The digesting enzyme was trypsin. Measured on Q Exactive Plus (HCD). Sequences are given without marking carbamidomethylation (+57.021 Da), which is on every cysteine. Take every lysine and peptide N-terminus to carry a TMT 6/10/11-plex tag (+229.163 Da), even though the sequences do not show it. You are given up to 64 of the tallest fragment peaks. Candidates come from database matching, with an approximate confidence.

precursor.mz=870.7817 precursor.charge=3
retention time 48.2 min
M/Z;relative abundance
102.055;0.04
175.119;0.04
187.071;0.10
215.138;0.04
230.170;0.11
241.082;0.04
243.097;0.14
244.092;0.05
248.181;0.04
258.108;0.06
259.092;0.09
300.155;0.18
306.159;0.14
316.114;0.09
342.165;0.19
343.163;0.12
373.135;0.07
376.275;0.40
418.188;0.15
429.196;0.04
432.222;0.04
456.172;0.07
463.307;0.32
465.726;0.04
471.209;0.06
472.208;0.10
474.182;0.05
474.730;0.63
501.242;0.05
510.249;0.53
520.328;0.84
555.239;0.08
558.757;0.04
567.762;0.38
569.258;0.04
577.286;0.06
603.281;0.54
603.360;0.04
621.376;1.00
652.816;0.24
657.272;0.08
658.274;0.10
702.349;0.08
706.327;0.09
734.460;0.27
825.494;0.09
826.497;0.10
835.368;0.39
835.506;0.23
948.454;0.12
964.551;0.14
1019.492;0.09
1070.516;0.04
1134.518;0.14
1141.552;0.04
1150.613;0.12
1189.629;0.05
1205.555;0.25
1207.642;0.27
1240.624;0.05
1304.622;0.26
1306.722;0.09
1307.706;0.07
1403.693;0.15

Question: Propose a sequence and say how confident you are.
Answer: M[Oxidation]AEEELADAVVGGEETITGSK
Posterior probability: 99%

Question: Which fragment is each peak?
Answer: {"102.055": "E immonium", "187.071": "AD internal", "215.138": "TI internal", "230.170": "tag ion", "241.082": "EE-H2O internal", "244.092": "GGE internal", "258.108": "ADA internal", "259.092": "EE internal", "300.155": "LAD internal", "316.114": "GEE internal", "343.163": "VGGE internal", "373.135": "GGEE internal", "376.275": "y1", "429.196": "ELAD internal", "463.307": "y2", "520.328": "y3", "577.286": "b3", "603.360": "y4-H2O", "621.376": "y4", "706.327": "b4", "734.460": "y5", "835.368": "b5", "835.506": "y6", "948.454": "b6", "964.551": "y7", "1019.492": "b7", "1070.516": "b8-CH4SO", "1134.518": "b8", "1141.552": "b9-CH4SO", "1150.613": "y9", "1189.629": "y10-H2O", "1205.555": "b9", "1207.642": "y10", "1240.624": "b10-CH4SO", "1304.622": "b10", "1403.693": "b11"}

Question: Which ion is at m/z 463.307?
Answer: Peak m/z 463.307 -> y2: the last 2 residues (SK), charge 1+.

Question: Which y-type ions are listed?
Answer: y1, y2, y3, y4, y5, y6, y7, y9 and y10.

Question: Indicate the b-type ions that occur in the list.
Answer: b3, b4, b5, b6, b7, b8, b9, b10 and b11.